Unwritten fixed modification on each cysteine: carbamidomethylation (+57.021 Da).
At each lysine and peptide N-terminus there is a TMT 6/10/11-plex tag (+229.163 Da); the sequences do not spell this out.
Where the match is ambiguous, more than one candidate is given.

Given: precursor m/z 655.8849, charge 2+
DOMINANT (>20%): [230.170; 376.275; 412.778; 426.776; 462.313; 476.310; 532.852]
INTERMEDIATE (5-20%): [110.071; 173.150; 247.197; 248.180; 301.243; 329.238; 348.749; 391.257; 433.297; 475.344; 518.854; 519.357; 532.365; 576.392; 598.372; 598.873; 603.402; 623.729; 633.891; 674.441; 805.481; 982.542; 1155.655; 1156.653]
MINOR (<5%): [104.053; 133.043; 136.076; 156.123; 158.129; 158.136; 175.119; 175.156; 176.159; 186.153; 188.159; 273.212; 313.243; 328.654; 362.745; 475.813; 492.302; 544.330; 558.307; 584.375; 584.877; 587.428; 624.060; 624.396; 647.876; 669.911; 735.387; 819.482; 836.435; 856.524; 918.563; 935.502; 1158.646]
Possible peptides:
1. VYNETVK, probability 0.90
Chemical formula: C54[13C]8H101N11[15N]2O17 | Intensity explained: 28% | Bond coverage: 5 of 6 | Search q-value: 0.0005 | Residues whose order the peaks leave open: N3-E4
Peak annotations:
- 230.170: tag ion
- 376.275: y1
- 329.238: b1
- 301.243: a1
- 982.542: y6
- 576.392: y3
- 475.344: y2
- 735.387: b4
- 492.302: b2
- 136.076: Y immonium
- 836.435: b5
- 819.482: y5
- 935.502: b6

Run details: enzyme=trypsin. Instrument: Q Exactive; fragmentation: HCD.